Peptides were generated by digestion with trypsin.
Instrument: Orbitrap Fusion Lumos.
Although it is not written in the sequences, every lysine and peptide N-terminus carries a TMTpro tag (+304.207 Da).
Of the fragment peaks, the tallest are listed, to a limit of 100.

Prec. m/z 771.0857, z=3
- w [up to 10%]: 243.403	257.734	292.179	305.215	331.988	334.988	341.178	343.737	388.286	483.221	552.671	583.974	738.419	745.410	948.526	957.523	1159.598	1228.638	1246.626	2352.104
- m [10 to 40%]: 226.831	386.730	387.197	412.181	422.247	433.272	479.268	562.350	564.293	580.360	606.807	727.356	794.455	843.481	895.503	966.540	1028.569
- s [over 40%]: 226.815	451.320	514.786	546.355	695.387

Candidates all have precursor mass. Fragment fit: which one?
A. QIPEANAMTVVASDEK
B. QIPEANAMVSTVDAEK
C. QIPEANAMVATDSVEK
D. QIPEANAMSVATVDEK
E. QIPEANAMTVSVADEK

D, namely QIPEANAMSVATVDEK. b and y ions matched: 9 for A, 9 for B, 8 for C, 13 for D and 9 for E.

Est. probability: 0.99
Fragment ions:
| m/z | ion |
|---|---|
| 305.22 | intact tag |
| 412.18 | int PEAN |
| 433.27 | b1 |
| 451.32 | y1 |
| 483.22 | int PEANA |
| 546.36 | b2 |
| 562.35 | y2-H2O |
| 580.36 | y2 |
| 695.39 | y3 |
| 794.46 | y4 |
| 843.48 | b5 |
| 895.50 | y5 |
| 948.53 | y6-H2O |
| 957.52 | b6 |
| 966.54 | y6 |
| 1028.57 | b7 |
| 1159.60 | b8 |
| 1228.64 | b9-H2O |
| 1246.63 | b9 |